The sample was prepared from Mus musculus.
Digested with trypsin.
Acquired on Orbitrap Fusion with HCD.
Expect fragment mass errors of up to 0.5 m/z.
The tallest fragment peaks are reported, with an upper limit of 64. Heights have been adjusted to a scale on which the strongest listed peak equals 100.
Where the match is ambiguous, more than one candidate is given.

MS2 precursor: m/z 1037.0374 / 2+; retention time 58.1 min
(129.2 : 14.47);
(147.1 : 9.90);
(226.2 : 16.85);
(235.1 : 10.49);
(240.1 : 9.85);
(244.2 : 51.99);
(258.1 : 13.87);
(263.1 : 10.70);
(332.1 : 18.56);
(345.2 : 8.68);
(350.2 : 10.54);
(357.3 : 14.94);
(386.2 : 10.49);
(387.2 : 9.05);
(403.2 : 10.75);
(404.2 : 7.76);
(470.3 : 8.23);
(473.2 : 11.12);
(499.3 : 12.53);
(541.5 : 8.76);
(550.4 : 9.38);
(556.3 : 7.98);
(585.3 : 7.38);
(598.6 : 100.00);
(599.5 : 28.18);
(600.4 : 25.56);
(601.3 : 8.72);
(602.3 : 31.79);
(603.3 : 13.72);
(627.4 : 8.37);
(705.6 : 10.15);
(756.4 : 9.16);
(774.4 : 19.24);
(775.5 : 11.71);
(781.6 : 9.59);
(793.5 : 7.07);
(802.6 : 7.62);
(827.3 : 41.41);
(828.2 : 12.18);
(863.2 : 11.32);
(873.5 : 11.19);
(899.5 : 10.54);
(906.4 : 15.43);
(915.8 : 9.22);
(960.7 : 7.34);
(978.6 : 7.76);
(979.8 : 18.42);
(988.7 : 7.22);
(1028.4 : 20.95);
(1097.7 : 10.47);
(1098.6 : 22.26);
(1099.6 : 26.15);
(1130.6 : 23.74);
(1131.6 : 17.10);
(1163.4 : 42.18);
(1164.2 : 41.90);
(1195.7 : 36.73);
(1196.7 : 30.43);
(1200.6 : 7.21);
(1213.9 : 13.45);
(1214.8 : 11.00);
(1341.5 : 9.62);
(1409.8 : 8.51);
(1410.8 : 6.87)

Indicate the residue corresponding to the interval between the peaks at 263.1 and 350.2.
The separation is 87.1, consistent with serine (S) at residue mass 87.0.

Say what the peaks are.
147.1 (y1+ +K) | 244.2 (y2+ +P) | 357.3 (y3+ +L) | 470.3 (y4+ +I) | 960.7 (y8+) | 1097.7 (y9+ +H) | 1341.5 (y11+ +ED) | 827.3 (y14++ +PTL) | 979.8 (y17++ +FSA) | 263.1 (b2+ +DF) | 350.2 (b3+ +S) | 802.6 (b14++) | 129.2 (y1-H2O+) | 226.2 (y2-H2O+) | 1195.7 (y10-NH3+) | 332.1 (b3-H2O+) | 403.2 (b4-H2O+) | 793.5 (b14-H2O++) | 235.1 (a2+) | 1028.4 (precursor-H2O++) | 1196.7 (y10-NH3+ iso1)

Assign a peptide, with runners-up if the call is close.
1. DFSAPTLEDHFNKTILPK | secure